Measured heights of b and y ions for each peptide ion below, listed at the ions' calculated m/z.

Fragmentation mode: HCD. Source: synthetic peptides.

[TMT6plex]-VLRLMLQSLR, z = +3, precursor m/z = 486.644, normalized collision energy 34
175.1190=819 = y1 / 288.2030=70 = y2 / 299.7155=380 = b3^2+ / 329.2386=190 = b1 /
375.2350=200 = y3 / 421.7778=90 = b5^2+ / 442.3227=140 = b2 / 478.3199=150 = b6^2+ /
503.2936=500 = y4 / 542.3491=390 = b7^2+ / 565.3474=150 = y9^2+ / 585.8652=999 = b8^2+ /
616.3777=460 = y5 / 642.4072=460 = b9^2+ / 747.4182=240 = y6 / 860.5023=180 = y7 /
1170.7230=40 = b8

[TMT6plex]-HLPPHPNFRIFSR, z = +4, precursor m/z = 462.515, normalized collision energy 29
175.1190=20 = y1 / 184.1182=10 = b1^2+ / 240.6602=60 = b2^2+ / 289.1866=230 = b3^2+ /
337.7130=20 = b4^2+ / 346.1944=40 = y8^3+ / 367.2291=290 = b1 / 391.8807=80 = y9^3+ /
406.2425=100 = b5^2+ / 409.2194=10 = y3 / 413.2401=10 = y6^2+ / 424.2316=60 = y10^3+ /
442.5858=10 = b9^3+ / 456.5826=490 = y11^3+ / 470.2616=30 = y7^2+ / 480.3132=529 = b2 /
518.7880=999 = y8^2+ / 522.3035=20 = y4 / 577.3660=20 = b3 / 587.3174=170 = y9^2+ /
635.8438=400 = y10^2+ / 684.3702=140 = y11^2+

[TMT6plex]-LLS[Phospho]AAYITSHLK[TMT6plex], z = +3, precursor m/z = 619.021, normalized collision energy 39
313.7130=420 = y3^2+ / 343.2543=200 = b1 / 357.2290=140 = y4^2+ / 376.2757=999 = y1 /
407.7528=130 = y5^2+ / 456.3383=140 = b2 / 464.2949=60 = y6^2+ / 489.3598=909 = y2 /
545.8265=40 = y7^2+ / 626.4187=310 = y3 / 694.3738=40 = b4 / 713.4507=310 = y4 /
765.4109=320 = b5 / 814.4984=360 = y5 / 927.5825=40 = y6 / 928.4742=170 = b6

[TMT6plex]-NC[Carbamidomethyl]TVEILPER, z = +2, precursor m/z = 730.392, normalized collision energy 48
175.1190=999 = y1 / 304.1616=90 = y2 / 344.2131=450 = b1 / 401.2143=300 = y3 /
504.2438=280 = b2 / 514.2984=130 = y4 / 605.2914=559 = b3 / 627.3824=150 = y5 /
704.3599=400 = b4 / 756.4250=40 = y6 / 833.4025=779 = b5 / 855.4935=60 = y7 /
946.4865=80 = b6

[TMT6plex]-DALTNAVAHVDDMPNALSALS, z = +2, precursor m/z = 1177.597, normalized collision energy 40
110.0706=450 = imm(H) / 345.1971=310 = b1 / 416.2343=170 = b2 / 529.3184=190 = b3 /
611.3431=140 = b10^2+ / 630.3660=150 = b4 / 668.8566=190 = b11^2+ / 726.3701=999 = b12^2+ /
744.4089=230 = b5 / 791.8903=190 = b13^2+ / 815.4460=549 = b6 / 840.4167=40 = b14^2+ /
897.4381=140 = b15^2+ / 914.5145=589 = b7 / 932.9567=60 = b16^2+ / 985.5516=699 = b8 /
1122.6105=90 = b9 / 1451.7328=80 = b12

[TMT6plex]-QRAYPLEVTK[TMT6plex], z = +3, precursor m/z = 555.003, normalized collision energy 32
239.1653=70 = y2^2+ / 257.6686=100 = b2^2+ / 293.1871=80 = b3^2+ / 374.7188=180 = b4^2+ /
376.2757=579 = y1 / 423.2452=240 = b5^2+ / 458.2893=110 = y6^2+ / 477.3234=889 = y2 /
479.7872=330 = b6^2+ / 544.3085=999 = b7^2+ / 576.3918=579 = y3 / 593.8427=320 = b8^2+ /
644.3666=110 = b9^2+ / 653.3900=180 = y9^2+ / 705.4344=430 = y4 / 748.4304=60 = b4 /
818.5185=110 = y5 / 915.5712=170 = y6 / 1087.6097=100 = b7

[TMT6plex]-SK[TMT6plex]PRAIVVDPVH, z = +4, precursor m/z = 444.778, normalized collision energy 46
156.0768=999 = y1 / 255.1452=40 = y2 / 309.8762=100 = b4^3+ / 317.2022=20 = b1 /
333.5552=50 = b5^3+ / 337.7337=100 = b2^2+ / 352.1979=30 = y3 / 371.2499=100 = b6^3+ /
386.2601=10 = b3^2+ / 404.2727=70 = b7^3+ / 437.2955=30 = b8^3+ / 464.3106=60 = b4^2+ /
475.6378=160 = b9^3+ / 499.8292=50 = b5^2+ / 556.3712=100 = b6^2+ / 605.9055=90 = b7^2+ /
655.4396=30 = b8^2+ / 712.9531=90 = b9^2+

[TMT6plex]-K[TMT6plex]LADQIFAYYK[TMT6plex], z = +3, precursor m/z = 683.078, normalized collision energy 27
350.7597=30 = b2^2+ / 351.7048=30 = y3^2+ / 376.2757=200 = y1 / 386.2783=70 = b3^2+ /
443.7917=999 = b4^2+ / 460.7576=20 = y5^2+ / 507.8210=410 = b5^2+ / 539.3391=360 = y2 /
564.3631=789 = b6^2+ / 637.8973=629 = b7^2+ / 673.4158=689 = b8^2+ / 702.4024=420 = y3 /
754.9475=210 = b9^2+ / 773.4395=320 = y4 / 836.4792=20 = b10^2+ / 886.5762=30 = b4 /
920.5079=280 = y5 / 1014.6348=30 = b5 / 1033.5920=40 = y6 / 1127.7189=40 = b6 /
1161.6505=150 = y7 / 1276.6775=20 = y8

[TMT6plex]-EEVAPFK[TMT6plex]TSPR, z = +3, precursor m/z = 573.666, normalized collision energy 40
175.1190=400 = y1 / 272.1717=280 = y2 / 359.2128=490 = b1 / 409.2583=40 = y5^2+ /
460.2514=350 = y4 / 482.7925=20 = y6^2+ / 488.2554=999 = b2 / 531.3189=390 = y7^2+ /
566.8375=240 = y8^2+ / 587.3238=829 = b3 / 616.3716=280 = y9^2+ / 630.3737=350 = b7^2+ /
658.3609=839 = b4 / 680.8929=320 = y10^2+ / 724.4135=130 = b9^2+ / 755.4137=30 = b5 /
772.9399=140 = b10^2+ / 817.5093=40 = y5 / 902.4821=60 = b6 / 964.5778=50 = y6 /
1061.6305=360 = y7 / 1132.6676=170 = y8 / 1231.7361=50 = y9 / 1360.7877=40 = b8

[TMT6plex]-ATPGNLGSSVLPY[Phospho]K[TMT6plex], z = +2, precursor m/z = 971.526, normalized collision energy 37
301.2073=360 = b1 / 376.2757=270 = y1 / 402.2550=569 = b2 / 556.3292=50 = b4 /
619.3054=40 = y2 / 670.3721=200 = b5 / 716.3582=999 = y3 / 770.9023=10 = y12^2+ /
783.4562=90 = b6 / 829.4422=270 = y4 / 840.4777=50 = b7 / 927.5097=60 = b8 /
928.5106=50 = y5 / 1014.5417=120 = b9 / 1015.5427=80 = y6 / 1102.5747=30 = y7 /
1113.6101=140 = b10 / 1159.5962=60 = y8 / 1226.6942=160 = b11 / 1272.6802=20 = y9 /
1540.7974=40 = y12

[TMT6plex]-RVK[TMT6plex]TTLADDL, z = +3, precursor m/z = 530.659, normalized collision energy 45
132.1019=999 = y1 / 193.6393=179 = b1^2+ / 247.1288=418 = y2 / 386.2713=581 = b1 /
421.8025=119 = b3^2+ / 472.3263=104 = b4^2+ / 485.3397=104 = b2 / 522.8502=641 = b5^2+ /
579.3922=477 = b6^2+ / 614.9107=283 = b7^2+ / 672.4242=522 = b8^2+ / 729.9377=179 = b9^2+ /
1044.6930=75 = b5

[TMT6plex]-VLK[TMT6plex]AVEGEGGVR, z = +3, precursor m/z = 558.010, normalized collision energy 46
175.1190=999 = y1 / 274.1874=50 = y2 / 329.2386=569 = b1 / 331.2088=50 = y3 /
388.2303=629 = y4 / 400.2939=260 = b3^2+ / 435.8125=390 = b4^2+ / 442.3227=270 = b2 /
485.3467=250 = b5^2+ / 517.2729=40 = y5 / 549.8680=220 = b6^2+ / 574.2944=529 = y6 /
578.3787=230 = b7^2+ / 615.8538=60 = y10^2+ / 642.9000=140 = b8^2+ / 671.4108=170 = b9^2+ /
672.3959=110 = y11^2+ / 699.9215=80 = b10^2+ / 703.3369=170 = y7 / 799.5806=30 = b3 /
802.4053=130 = y8 / 870.6177=30 = b4 / 873.4424=260 = y9 / 1230.7003=20 = y10

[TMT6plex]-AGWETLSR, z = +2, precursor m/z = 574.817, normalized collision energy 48
175.1190=999 = y1 / 262.1510=190 = y2 / 301.2073=350 = b1 / 358.2288=539 = b2 /
375.2350=100 = y3 / 476.2827=320 = y4 / 544.3081=639 = b3 / 605.3253=70 = y5 /
673.3507=759 = b4 / 774.3984=230 = b5 / 791.4046=30 = y6 / 848.4261=70 = y7